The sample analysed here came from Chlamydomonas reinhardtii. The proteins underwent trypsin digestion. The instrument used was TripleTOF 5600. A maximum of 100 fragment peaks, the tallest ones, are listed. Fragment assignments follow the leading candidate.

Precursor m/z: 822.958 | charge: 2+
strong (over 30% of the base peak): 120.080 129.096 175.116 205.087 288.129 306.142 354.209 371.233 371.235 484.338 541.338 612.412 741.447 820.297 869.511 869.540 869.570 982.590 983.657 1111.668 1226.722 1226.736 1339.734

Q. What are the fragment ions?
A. y1 +R 175.12; y3 +PV 371.24; y5 +GI 541.34; y8 +KEA 869.51; y9 +L 982.59; y12 +LDE 1339.73; b3 +GFT 306.14; y3-NH3 354.21; b3-H2O 288.13; immonium F 120.08

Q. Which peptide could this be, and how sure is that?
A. GFTLDELKEAGIPVR
Probability: 99%

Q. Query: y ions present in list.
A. y1, y3, y5, y8, y9 and y12.